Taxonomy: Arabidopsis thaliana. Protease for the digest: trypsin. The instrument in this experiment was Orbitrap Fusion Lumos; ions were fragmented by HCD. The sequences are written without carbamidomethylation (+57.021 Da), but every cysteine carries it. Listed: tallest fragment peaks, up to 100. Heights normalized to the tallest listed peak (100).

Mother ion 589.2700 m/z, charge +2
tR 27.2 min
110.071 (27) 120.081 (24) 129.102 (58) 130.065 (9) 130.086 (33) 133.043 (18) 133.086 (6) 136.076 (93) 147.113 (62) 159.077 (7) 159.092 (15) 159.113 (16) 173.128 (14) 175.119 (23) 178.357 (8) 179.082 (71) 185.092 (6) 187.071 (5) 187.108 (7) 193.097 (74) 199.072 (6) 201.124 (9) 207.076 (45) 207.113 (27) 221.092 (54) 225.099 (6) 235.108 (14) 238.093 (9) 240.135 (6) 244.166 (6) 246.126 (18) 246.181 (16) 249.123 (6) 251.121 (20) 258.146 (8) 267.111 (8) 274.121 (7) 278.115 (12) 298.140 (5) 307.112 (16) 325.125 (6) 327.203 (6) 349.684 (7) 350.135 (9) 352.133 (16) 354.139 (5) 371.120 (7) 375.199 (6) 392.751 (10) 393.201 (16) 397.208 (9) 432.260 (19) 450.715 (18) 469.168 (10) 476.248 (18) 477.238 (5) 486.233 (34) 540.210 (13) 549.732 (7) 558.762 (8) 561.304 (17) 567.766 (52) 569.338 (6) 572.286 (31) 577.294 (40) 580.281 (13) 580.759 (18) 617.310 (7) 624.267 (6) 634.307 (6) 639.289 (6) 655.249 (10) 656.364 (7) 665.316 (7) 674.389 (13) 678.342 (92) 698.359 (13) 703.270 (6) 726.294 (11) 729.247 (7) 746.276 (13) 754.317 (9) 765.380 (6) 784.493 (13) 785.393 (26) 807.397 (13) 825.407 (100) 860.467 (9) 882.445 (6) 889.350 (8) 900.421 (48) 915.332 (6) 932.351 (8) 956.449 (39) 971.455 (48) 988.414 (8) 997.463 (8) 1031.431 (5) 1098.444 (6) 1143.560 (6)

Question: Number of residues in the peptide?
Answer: It contains 9 residues.

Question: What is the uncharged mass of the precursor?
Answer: 1176.525 Da, found by subtracting 1.00728 from the m/z and multiplying the difference by 2.

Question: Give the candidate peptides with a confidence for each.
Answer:
- (carb)-YADSHEWVK: probable

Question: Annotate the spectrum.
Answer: 110.071 -> imm. H; 129.102 -> y_1-18; 130.086 -> y_1-17; 136.076 -> imm. Y; 147.113 -> y_1; 159.092 -> imm. W; 179.082 -> a_1; 207.076 -> b_1; 246.181 -> y_2; 278.115 -> b_2; 349.684 -> y_5(2+); 354.139 -> internal SHE; 393.201 -> y_6(2+); 432.260 -> y_3; 450.715 -> y_7(2+); 469.168 -> internal DSHE; 486.233 -> y_8(2+); 561.304 -> y_4; 580.759 -> parent-17(2+); 698.359 -> y_5; 746.276 -> b_6; 785.393 -> y_6; 900.421 -> y_7; 932.351 -> b_7; 971.455 -> y_8; 1031.431 -> b_8

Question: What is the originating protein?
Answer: Glycine cleavage system H protein 2, mitochondrial (GDH2, O82179), residues 34 to 42; the same sequence is also encoded elsewhere (other genes: 1).

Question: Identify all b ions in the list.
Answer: b1, b2, b6, b7 and b8.